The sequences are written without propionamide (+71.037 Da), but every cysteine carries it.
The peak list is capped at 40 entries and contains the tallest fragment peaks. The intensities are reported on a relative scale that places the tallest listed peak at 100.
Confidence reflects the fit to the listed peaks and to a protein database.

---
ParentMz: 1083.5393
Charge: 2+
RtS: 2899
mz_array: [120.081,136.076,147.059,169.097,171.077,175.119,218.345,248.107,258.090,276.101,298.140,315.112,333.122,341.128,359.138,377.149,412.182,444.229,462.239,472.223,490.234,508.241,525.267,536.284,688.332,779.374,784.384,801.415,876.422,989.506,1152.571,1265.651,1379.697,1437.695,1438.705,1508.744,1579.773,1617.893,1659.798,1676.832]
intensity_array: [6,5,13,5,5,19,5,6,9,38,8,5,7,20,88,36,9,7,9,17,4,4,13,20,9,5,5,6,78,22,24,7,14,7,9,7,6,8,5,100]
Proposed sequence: CTTIPAENLYLPGADFVDR
ID confidence: 0.90
Modifications: only the fixed ones; Theoretical neutral mass: 2165.0463 Da; Mass error: +8.2 ppm; Intensity explained: 87%; Bonds covered: 13 of 18
Fragment matches: 120.081 is imm. F | 136.076 is imm. Y | 147.059 is a1 | 169.097 is int PA | 175.119 is y1 | 248.107 is a2 | 258.090 is b2-18 | 276.101 is b2 | 298.140 is int PAE | 359.138 is b3-18 | 377.149 is b3 | 412.182 is int PAEN | 462.239 is a4 | 472.223 is b4-18 | 490.234 is b4 | 525.267 is int PAENL | 536.284 is y4 | 688.332 is int PAENLY | 779.374 is y7 | 876.422 is y8 | 989.506 is y9 | 1152.571 is y10 | 1265.651 is y11 | 1379.697 is y12 | 1508.744 is y13 | 1579.773 is y14 | 1659.798 is y15-17 | 1676.832 is y15

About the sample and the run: Enzymatic digestion was performed using trypsin. Instrument = Q Exactive.